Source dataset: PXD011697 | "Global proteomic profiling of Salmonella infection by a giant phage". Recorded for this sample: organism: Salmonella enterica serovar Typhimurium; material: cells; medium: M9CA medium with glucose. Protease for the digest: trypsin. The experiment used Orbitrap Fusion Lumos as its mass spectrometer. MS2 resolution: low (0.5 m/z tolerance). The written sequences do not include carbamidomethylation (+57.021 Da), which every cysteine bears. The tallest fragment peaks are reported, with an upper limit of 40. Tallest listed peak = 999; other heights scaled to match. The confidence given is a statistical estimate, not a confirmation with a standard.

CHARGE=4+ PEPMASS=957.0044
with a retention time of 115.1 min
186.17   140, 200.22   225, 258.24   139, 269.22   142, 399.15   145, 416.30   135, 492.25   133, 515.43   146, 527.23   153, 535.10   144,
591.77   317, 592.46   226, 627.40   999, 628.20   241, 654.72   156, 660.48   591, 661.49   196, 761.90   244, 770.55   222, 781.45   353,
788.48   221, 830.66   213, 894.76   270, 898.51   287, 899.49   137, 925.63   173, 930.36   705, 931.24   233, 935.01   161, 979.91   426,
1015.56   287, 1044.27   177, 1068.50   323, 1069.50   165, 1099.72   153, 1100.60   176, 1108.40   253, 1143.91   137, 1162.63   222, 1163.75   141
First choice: VAALHDQYGINAAQSAQEVAQVADIVFGAVKPGIM[+15.9949]VK
Assignment confidence: probable, 90%
Modifications: oxidation on M35; Precursor mass error: -1.2 ppm; Explained intensity: 68%; Order taken from the database: V1-H5, D6-Y8, G9-I10, A13-S15, V22-V26, G28-V30, P32-K37
Fragment ions: 660.48: y6, 788.48: y7, 1015.56: y10, 1162.63: y11, 830.66: y16^2+, 894.76: y17^2+, 930.36: y18^2+, 979.91: y19^2+, 1044.27: y20^2+, 1108.40: y21^2+, 1143.91: y22^2+, 492.25: b5, 898.51: b8, 1068.50: b10, 535.10: b10^2+, 591.77: b11^2+, 627.40: b12^2+, 925.63: b18-18^2+, 770.55: b15^2+ or y7-18, 661.49: y6 13C, 899.49: b8 13C, 1069.50: b10 13C, 1163.75: y11 13C